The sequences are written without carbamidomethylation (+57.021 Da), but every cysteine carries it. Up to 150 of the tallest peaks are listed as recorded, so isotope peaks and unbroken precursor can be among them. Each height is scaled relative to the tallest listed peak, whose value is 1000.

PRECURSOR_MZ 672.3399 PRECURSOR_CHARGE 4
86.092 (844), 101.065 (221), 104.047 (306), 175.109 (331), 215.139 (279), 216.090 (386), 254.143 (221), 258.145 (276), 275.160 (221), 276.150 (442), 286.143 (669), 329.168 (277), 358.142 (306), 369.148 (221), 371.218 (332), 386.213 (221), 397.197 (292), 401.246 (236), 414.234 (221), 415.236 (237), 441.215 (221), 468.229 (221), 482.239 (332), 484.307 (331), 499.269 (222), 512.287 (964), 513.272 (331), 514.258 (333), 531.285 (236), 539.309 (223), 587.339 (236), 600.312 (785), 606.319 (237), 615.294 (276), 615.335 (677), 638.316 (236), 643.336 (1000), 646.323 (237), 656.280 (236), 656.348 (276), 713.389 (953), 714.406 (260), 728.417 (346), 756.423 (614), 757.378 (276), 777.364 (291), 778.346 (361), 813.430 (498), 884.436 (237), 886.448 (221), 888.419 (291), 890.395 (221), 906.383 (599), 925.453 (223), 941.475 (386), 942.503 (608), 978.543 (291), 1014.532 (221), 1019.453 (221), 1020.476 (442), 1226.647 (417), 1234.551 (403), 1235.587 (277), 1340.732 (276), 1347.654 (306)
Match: RVQQMIGQIDGLISQLEMDQQAGK
Conf.: strong, 90%
Alternative assignments: none found
Modifications: none
Elemental formula: C112H192N34O38S2
Mass error: -10.2 ppm
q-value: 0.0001
Protein match: Mitochondrial proton/calcium exchanger protein (LETM1, O95202)
Taxon: Homo sapiens
Order not fixed by the main ion series: R1-Q4, Q8-G11, S14-L16, Q20-K24
Matched peaks:
m/z 643.336: b5
m/z 512.287: b4
m/z 615.335: a5
m/z 756.423: b6
m/z 906.383: y8
m/z 813.430: b7
m/z 1226.647: b11
m/z 1234.551: y11
m/z 514.258: y5-NH3
m/z 1347.654: y12
m/z 777.364: y7
m/z 258.145: y3-NH3
m/z 646.323: y6
m/z 531.285: y5

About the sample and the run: Sample: Homo sapiens. Experimental condition: strain: 201B7 induced pluripotent stem cell line (passage 32); material: cell lysate tryptic digest. Cleaved with trypsin. Note that the instrument was TripleTOF 5600.